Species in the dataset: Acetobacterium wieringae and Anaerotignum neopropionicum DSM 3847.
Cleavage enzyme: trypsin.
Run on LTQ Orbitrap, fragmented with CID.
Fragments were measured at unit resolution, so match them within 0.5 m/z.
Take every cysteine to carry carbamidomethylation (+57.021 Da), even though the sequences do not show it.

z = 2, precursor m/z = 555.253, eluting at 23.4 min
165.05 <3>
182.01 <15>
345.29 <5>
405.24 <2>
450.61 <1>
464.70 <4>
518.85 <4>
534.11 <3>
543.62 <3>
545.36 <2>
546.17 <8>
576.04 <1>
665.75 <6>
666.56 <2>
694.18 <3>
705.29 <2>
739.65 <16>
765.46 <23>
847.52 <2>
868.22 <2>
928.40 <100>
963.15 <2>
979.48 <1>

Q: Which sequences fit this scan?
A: KIYECAYY [0.99]

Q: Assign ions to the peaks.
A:
928.40  b7
765.46  b6
182.01  y1
546.17  precursor-H2O 2+
345.29  y2
464.70  b7 2+
534.11  b4
694.18  b5
165.05  y1-NH3
705.29  y5
868.22  y6
405.24  b3

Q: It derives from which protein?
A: Iron-containing alcohol dehydrogenase (FXB42_01820, A0A5D0WWM4, Acetobacterium wieringae), residues 371 to 378.

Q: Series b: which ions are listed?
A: b3, b4, b5, b6 and b7.

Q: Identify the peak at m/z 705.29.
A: Peak m/z 705.29 -> y5: the last 5 residues (ECAYY), charge 1+.

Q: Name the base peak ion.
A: m/z 928.40 is due to b7, that is, the first 7 residues (KIYECAY), charge 1+.